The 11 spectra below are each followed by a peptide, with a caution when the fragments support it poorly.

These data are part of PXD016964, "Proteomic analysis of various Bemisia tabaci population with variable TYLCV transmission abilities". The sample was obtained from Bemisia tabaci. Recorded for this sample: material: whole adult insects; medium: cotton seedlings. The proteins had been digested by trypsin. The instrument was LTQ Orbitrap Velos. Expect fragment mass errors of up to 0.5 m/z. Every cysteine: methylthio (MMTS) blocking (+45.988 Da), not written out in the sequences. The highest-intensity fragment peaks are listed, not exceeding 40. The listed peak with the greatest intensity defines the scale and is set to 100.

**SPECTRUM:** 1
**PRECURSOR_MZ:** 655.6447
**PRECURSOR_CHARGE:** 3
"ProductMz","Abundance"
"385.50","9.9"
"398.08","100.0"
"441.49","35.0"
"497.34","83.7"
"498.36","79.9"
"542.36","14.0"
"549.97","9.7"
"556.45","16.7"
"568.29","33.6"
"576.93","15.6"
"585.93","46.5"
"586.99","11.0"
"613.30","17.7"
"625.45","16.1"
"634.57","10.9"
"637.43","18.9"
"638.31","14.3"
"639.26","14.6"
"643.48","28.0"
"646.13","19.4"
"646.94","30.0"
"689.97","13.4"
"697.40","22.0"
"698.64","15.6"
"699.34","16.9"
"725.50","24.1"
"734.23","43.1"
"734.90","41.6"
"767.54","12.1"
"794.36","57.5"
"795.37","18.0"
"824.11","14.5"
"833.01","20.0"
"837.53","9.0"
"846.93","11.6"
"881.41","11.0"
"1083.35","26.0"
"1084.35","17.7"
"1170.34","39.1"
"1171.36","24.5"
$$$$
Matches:
- DAILMHDTGESPEAPQPR with an M+1 precursor | 90%
PTMs: none; Molecular formula: C82H130N24O30S; Calculated mass: 1962.9105 Da; Bond coverage: 7 of 17; Protein match: V-type proton ATPase subunit a (BEMITA_LOCUS1056, A0A9P0A1A8); Stretches of unproven order: D1-I3, L4-E10, P15-Q16, P17-R18
Fragment assignments:
y8++: 441.49
y4: 497.34
b10++: 542.36
y5: 568.29
b11-H2O++: 576.93
b11++: 585.93
b12-H2O++: 625.45
b12++: 634.57
b13-H2O++: 689.97
y6: 697.40
b14-H2O++: 725.50
b14++: 734.23
y14-H2O++: 767.54
y7: 794.36
y7 isotope: 795.37
y15++: 833.01
b16++: 846.93
y8: 881.41
b10: 1083.35
b10 isotope: 1084.35
b11: 1170.34
b11 isotope: 1171.36

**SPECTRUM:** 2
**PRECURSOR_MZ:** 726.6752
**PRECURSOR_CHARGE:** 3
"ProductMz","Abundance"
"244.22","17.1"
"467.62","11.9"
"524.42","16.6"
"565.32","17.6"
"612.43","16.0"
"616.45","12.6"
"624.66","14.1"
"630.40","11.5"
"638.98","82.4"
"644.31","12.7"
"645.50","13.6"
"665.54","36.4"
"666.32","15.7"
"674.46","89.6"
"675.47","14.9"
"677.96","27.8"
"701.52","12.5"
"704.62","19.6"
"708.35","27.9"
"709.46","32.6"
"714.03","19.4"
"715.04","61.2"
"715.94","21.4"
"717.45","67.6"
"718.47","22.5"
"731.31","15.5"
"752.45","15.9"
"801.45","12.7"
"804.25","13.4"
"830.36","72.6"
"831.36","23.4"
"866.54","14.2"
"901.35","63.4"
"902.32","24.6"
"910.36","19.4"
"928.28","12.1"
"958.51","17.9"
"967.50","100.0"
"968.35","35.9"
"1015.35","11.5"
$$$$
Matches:
- SEVKAEDQQNFAVGNNSDPK with an M+1 precursor | 98%
PTMs: none; Molecular formula: C90H141N27O36; Calculated mass: 2176.0033 Da; Bond coverage: 10 of 19; Protein match: Heat shock factor-binding protein 1 (BEMITA_LOCUS1638, A0A9P0A104); Stretches of unproven order: S1-E6, D7-Q9, P19-K20
Fragment assignments:
y2: 244.22
b10++: 565.32
b11++: 638.98
b6: 644.31
b12-H2O++: 665.54
y6 or b12++: 674.46
b13-H2O++: 715.04
y7: 731.31
b14++: 752.45
y8: 830.36
y8 isotope: 831.36
b16++: 866.54
y9: 901.35
y9 isotope: 902.32
b17++: 910.36
b18-H2O++: 958.51
b18++: 967.50
b9: 1015.35

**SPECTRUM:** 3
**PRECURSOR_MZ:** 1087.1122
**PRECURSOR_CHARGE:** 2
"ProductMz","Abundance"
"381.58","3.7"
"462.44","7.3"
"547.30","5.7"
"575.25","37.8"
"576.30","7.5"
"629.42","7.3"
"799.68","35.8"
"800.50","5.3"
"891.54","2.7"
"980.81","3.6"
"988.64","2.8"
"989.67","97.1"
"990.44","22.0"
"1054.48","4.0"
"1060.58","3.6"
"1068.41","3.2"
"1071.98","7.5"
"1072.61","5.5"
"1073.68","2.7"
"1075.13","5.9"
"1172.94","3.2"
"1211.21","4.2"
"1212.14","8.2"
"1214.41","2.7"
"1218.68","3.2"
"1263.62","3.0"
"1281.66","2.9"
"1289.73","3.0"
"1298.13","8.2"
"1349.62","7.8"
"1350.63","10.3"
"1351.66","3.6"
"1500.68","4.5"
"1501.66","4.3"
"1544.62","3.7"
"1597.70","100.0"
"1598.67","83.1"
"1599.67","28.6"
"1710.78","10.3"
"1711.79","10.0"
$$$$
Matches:
- GHPGIIPPNATLIFDVELLR with an M+1 precursor | 90%
PTMs: none; Molecular formula: C101H162N26O27; Calculated mass: 2171.2103 Da; Bond coverage: 8 of 19; Protein match: peptidylprolyl isomerase (BEMITA_LOCUS6613, A0A9P0AAH7); Stretches of unproven order: G1-H2, P3-I5, P8-N9, T11-I13, F14-D15, V16-R20
Fragment assignments:
a6: 547.30
b6: 575.25
b6 isotope: 576.30
y5: 629.42
y14++: 799.68
y7: 891.54
y18++: 989.67
y10: 1218.68
b13-H2O: 1263.62
b13: 1281.66
y11: 1289.73
y13: 1500.68
y13 isotope: 1501.66
y14: 1597.70
y14 isotope: 1598.67
y15: 1710.78
y15 isotope: 1711.79

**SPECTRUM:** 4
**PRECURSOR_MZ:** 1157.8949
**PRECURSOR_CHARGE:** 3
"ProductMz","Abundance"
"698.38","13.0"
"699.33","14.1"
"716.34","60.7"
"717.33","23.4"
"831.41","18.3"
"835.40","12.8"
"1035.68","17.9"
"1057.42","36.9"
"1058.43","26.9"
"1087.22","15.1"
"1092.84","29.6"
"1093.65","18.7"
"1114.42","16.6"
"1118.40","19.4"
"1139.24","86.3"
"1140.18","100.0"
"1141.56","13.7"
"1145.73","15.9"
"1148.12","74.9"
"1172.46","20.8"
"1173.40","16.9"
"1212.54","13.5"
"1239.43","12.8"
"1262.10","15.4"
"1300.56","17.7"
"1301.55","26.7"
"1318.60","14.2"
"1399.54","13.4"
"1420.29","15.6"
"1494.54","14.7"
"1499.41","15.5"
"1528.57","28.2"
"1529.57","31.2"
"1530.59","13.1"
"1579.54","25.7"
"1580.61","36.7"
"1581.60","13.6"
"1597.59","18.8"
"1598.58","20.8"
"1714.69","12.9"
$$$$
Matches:
- TTTNEELEEMLEQGNSAVFTQGIIMETQQAK with an M+1 precursor | 60%
- none of these | 40%
Fragment assignments:
y7: 835.40
y10: 1118.40
y22++: 1212.54
b23++: 1262.10
b24++: 1318.60
y13: 1494.54
b27++: 1499.41

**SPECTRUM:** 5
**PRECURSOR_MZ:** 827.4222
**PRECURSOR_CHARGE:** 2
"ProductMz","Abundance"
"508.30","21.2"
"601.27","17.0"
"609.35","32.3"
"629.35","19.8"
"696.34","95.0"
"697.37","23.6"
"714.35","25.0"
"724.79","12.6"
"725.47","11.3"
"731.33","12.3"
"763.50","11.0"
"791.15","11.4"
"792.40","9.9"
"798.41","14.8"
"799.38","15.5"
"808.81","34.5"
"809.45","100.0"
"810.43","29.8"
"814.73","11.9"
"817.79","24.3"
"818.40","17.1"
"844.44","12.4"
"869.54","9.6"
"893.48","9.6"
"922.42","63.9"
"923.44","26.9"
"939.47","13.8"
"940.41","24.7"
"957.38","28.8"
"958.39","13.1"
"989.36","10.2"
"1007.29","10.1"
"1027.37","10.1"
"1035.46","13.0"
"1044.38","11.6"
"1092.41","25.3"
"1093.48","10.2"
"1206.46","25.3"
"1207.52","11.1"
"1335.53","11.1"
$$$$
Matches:
- GM[+15.9949]LENGLLLSTFADR with an M+1 precursor | 99%
PTMs: oxidation on M2; Molecular formula: C71H117N19O24S; Calculated mass: 1651.8240 Da; Bond coverage: 11 of 14; Protein match: Succinate dehydrogenase assembly factor 2, mitochondrial (BEMITA_LOCUS8052, A0A9P0F5S4); Stretches of unproven order: F12-R15
Fragment assignments:
y4: 508.30
b6-NH3: 601.27
y5: 609.35
y6: 696.34
y6 isotope: 697.37
b7-NH3: 714.35
y13++: 724.79
b7: 731.33
y14++: 798.41
y7: 809.45
y7 isotope: 810.43
precursor-H2O++: 817.79
b8: 844.44
y8: 922.42
y8 isotope: 923.44
b9-H2O: 939.47
b9-NH3: 940.41
b9: 957.38
b9 isotope: 958.39
y9: 1035.46
b10: 1044.38
y10: 1092.41
y10 isotope: 1093.48
y11: 1206.46
y11 isotope: 1207.52
y12: 1335.53

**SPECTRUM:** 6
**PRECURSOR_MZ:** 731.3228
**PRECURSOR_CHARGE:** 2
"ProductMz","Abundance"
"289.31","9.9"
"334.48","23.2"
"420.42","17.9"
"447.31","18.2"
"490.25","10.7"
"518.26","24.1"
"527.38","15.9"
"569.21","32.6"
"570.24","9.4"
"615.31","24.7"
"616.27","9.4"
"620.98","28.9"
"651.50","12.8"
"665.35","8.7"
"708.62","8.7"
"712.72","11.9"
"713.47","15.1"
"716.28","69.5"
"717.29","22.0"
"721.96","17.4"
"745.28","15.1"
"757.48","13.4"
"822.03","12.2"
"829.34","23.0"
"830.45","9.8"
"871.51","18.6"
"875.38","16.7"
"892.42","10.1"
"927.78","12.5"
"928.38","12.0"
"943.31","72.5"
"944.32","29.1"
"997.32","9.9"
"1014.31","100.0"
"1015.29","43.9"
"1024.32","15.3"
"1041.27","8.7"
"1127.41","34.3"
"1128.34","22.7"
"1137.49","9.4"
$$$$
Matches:
- CALLANLFCSEGK with an M+1 precursor | 99%
PTMs: only the fixed ones; Molecular formula: C61H101N15O18S4; Calculated mass: 1459.6332 Da; Bond coverage: 8 of 12; Protein match: DUF1907 domain-containing protein (BEMITA_LOCUS9657, A0A9P0F7D4); Stretches of unproven order: C1-A2, S10-K13
Fragment assignments:
y4: 420.42
b4: 447.31
a5: 490.25
b5: 518.26
y5: 569.21
y5 isotope: 570.24
b6-NH3: 615.31
b6-NH3 isotope: 616.27
y11++: 620.98
y6: 716.28
y6 isotope: 717.29
precursor-H2O++: 721.96
b7: 745.28
y7: 829.34
y7 isotope: 830.45
b8-NH3: 875.38
b8: 892.42
y8: 943.31
y8 isotope: 944.32
y9-NH3: 997.32
y9: 1014.31
y9 isotope: 1015.29
b9-NH3: 1024.32
b9: 1041.27
y10: 1127.41

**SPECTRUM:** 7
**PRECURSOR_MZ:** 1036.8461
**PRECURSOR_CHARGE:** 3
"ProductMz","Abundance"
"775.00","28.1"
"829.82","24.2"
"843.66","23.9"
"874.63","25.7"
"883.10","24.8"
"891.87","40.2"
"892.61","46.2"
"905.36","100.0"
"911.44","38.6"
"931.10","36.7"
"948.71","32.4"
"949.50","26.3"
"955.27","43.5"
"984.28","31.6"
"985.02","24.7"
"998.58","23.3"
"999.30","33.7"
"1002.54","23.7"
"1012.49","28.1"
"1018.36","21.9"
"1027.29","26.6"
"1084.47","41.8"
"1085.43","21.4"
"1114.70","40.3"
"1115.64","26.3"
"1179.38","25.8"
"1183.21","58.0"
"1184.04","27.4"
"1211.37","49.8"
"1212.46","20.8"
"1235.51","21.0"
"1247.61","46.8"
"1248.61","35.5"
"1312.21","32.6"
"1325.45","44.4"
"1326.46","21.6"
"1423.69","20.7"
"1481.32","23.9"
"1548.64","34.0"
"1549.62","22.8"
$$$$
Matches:
- LNQEEEHFIANPHGMLYHELTASSLVK with an M+1 precursor | 95%
PTMs: none; Molecular formula: C138H211N37O43S; Calculated mass: 3106.5182 Da; Bond coverage: 12 of 26; Protein match: Class II aldolase/adducin N-terminal domain-containing protein (BEMITA_LOCUS12856, A0A9P0F8T5); Stretches of unproven order: L1-E4, G14-L16, H18-V26
Fragment assignments:
y14++: 775.00
y15++: 843.66
y16++: 891.87
b16++: 931.10
y17++: 948.71
y18++: 984.28
b17++: 1012.49
b8: 1027.29
y10: 1084.47
y10 isotope: 1085.43
y20++: 1114.70
y21++: 1183.21
b10: 1211.37
b10 isotope: 1212.46
y11 or y22++: 1247.61
y23++: 1312.21
b11: 1325.45
b11 isotope: 1326.46
b26++: 1481.32
y14: 1548.64
y14 isotope: 1549.62

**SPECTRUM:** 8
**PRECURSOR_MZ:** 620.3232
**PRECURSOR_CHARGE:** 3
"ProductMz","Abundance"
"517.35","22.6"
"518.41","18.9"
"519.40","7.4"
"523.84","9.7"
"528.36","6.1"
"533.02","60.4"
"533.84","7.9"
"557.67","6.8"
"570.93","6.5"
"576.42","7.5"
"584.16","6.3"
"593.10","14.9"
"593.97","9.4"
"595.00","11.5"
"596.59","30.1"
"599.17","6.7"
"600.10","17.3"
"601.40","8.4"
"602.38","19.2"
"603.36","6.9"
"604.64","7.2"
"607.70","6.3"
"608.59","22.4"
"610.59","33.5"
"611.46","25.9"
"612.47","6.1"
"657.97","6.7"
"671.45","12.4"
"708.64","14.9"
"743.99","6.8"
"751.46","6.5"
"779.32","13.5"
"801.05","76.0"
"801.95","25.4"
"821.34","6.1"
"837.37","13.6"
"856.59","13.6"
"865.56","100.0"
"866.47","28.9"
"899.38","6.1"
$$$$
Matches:
- KEGGATMQRPGLDGTAIR with an M+1 precursor | 98%
PTMs: none; Molecular formula: C76H132N26O26S; Calculated mass: 1856.9527 Da; Bond coverage: 7 of 17; Protein match: Eukaryotic translation initiation factor 3 subunit G (BEMITA_LOCUS10083, A0A9P0F4C5); Stretches of unproven order: M7-R9, P10-D13, G14-R18
Fragment assignments:
y5: 517.35
y12++: 657.97
b13++: 671.45
y13++: 708.64
y14++: 743.99
y16++: 801.05
y17++: 865.56
y9: 899.38

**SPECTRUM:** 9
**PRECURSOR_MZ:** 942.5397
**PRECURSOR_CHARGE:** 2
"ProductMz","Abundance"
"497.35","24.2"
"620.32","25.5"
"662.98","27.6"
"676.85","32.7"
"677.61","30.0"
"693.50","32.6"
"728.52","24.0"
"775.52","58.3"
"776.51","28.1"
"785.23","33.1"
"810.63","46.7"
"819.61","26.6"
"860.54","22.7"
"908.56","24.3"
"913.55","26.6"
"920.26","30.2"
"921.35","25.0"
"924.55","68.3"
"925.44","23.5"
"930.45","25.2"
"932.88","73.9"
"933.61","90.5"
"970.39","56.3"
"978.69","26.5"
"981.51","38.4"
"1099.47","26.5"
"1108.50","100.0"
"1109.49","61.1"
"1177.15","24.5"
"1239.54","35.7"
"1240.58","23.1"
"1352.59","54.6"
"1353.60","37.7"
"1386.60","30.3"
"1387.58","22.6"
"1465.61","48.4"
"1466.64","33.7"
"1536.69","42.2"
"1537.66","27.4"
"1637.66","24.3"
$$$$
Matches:
- LNRLPVGSVGDMIIATVK with an M+1 precursor | 85%
- none of these | 15%
PTMs: none; Molecular formula: C83H147N23O24S; Calculated mass: 1882.0710 Da; Bond coverage: 8 of 17; Protein match: Large ribosomal subunit protein uL14 (BEMITA_LOCUS13138, A0A9P0AMC9); Stretches of unproven order: L1-L4, P5-V6, G7-D11, V17-K18
Fragment assignments:
b4: 497.35
b12++: 620.32
b13++: 676.85
b6: 693.50
y7: 775.52
y7 isotope: 776.51
y9-NH3: 930.45
precursor-H2O++: 932.88
b11: 1108.50
b11 isotope: 1109.49
b12: 1239.54
b12 isotope: 1240.58
b13: 1352.59
b13 isotope: 1353.60
y14: 1386.60
y14 isotope: 1387.58
b14: 1465.61
b14 isotope: 1466.64
b15: 1536.69
b15 isotope: 1537.66
b16: 1637.66

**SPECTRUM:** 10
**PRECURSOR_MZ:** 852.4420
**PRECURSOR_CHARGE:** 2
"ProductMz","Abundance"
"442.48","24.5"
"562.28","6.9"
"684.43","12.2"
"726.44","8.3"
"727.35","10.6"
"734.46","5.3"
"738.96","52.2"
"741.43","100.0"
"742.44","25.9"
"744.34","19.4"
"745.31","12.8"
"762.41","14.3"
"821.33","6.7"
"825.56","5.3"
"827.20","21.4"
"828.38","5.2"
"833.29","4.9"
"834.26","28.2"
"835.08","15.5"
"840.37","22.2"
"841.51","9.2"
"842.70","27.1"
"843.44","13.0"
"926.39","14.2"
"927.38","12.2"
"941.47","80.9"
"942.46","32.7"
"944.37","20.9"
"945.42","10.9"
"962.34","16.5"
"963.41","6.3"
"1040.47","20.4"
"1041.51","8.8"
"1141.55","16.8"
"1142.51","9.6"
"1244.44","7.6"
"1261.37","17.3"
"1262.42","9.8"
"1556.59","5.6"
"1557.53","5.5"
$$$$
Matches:
- MSTNQTVTVGNQPVVK with an M+1 precursor | 99%
PTMs: none; Molecular formula: C71H123N21O25S; Calculated mass: 1701.8720 Da; Bond coverage: 8 of 15; Protein match: BAT2 N-terminal domain-containing protein (BEMITA_LOCUS12004, A0A9P0AL31); Stretches of unproven order: M1-Q5, N11-Q12, P13-V15
Fragment assignments:
y4: 442.48
b5: 562.28
y6: 684.43
y7: 741.43
y7 isotope: 742.44
b7-H2O: 744.34
b7: 762.41
y8: 840.37
y8 isotope: 841.51
precursor-H2O++: 842.70
y9: 941.47
y9 isotope: 942.46
b9-H2O: 944.37
b9: 962.34
b9 isotope: 963.41
y10: 1040.47
y10 isotope: 1041.51
y11: 1141.55
y11 isotope: 1142.51
b12-NH3: 1244.44
b12: 1261.37
b12 isotope: 1262.42
b15: 1556.59
b15 isotope: 1557.53

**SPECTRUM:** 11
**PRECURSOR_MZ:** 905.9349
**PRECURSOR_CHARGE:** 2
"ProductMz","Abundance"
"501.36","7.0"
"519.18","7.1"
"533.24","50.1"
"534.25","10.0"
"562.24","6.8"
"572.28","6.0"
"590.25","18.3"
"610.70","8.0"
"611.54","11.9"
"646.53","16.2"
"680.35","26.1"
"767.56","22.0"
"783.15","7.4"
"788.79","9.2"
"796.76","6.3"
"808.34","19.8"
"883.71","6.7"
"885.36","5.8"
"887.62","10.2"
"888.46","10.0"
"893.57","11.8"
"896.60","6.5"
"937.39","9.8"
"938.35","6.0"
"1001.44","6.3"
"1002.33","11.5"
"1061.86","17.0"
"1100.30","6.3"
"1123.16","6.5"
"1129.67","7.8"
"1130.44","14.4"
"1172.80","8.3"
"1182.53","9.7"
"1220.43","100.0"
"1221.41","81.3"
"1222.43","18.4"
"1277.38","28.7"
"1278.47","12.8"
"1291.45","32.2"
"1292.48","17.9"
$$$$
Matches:
- FELEAPWEQFPNFR with an M+1 precursor | 99%
PTMs: none; Molecular formula: C87H116N20O23; Calculated mass: 1808.8522 Da; Bond coverage: 7 of 13; Protein match: NADH dehydrogenase [ubiquinone] iron-sulfur protein 3, mitochondrial (BEMITA_LOCUS2335, A0A9P0EXB1); Stretches of unproven order: F1-E2, L3-E4, P6-W7, P11-R14
Fragment assignments:
b4: 519.18
y4: 533.24
y4 isotope: 534.25
b5-H2O: 572.28
b5: 590.25
y9++: 610.70
y10++: 646.53
y5: 680.35
y12++: 767.56
y6: 808.34
precursor-H2O++: 896.60
y7: 937.39
y7 isotope: 938.35
b8: 1002.33
b9: 1130.44
y9: 1220.43
y9 isotope: 1221.41
b10: 1277.38
b10 isotope: 1278.47
y10: 1291.45
y10 isotope: 1292.48